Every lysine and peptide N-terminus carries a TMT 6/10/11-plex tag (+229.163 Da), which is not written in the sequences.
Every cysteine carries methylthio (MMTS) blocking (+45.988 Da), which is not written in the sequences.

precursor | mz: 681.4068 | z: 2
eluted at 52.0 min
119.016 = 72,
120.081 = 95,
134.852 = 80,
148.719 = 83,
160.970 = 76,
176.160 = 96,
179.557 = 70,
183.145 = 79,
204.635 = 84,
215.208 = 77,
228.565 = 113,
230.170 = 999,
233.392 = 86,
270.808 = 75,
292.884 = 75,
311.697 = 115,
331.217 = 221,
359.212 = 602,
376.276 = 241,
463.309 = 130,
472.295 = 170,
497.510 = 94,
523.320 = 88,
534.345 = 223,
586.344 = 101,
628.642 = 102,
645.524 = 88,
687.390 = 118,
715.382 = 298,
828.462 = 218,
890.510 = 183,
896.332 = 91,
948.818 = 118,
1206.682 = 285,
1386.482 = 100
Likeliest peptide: ELNELASK [confident, 99%]
Calculated monoisotopic mass: 1360.7968 Da
Precursor error: +1.7 ppm
Intensity explained: 61%
Cleavages seen: 7 of 7
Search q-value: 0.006
Protein match: Complement C2 (C2, G1SS66)
Protein positions: 421-428
Observed mass: 1360.799 Da
Order not fixed by the main ion series: none
Fragment assignments:
119.016 = 72 unassigned,
120.081 = 95 unassigned,
134.852 = 80 unassigned,
148.719 = 83 unassigned,
160.970 = 76 unassigned,
176.160 = 96 unassigned,
179.557 = 70 unassigned,
183.145 = 79 unassigned,
204.635 = 84 unassigned,
215.208 = 77 unassigned,
228.565 = 113 unassigned,
230.170 = 999 intact tag,
233.392 = 86 unassigned,
270.808 = 75 unassigned,
292.884 = 75 unassigned,
311.697 = 115 unassigned,
331.217 = 221 a1,
359.212 = 602 b1,
376.276 = 241 y1,
463.309 = 130 y2,
472.295 = 170 b2,
497.510 = 94 unassigned,
523.320 = 88 unassigned,
534.345 = 223 y3,
586.344 = 101 b3,
628.642 = 102 unassigned,
645.524 = 88 unassigned,
687.390 = 118 a4,
715.382 = 298 b4,
828.462 = 218 b5,
890.510 = 183 y6,
896.332 = 91 unassigned,
948.818 = 118 unassigned,
1206.682 = 285 unassigned,
1386.482 = 100 unassigned

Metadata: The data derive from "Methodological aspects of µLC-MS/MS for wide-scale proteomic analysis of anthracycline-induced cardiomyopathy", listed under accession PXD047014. Sampled organism(s): Oryctolagus cuniculus. Experimental condition: strain: New Zealand White; material: left ventricular myocardium; tmt channels: daunorubicin-treated and saline control, 3 animals each. The sample was digested using trypsin. Instrument used: Q Exactive. Fragmentation used: HCD.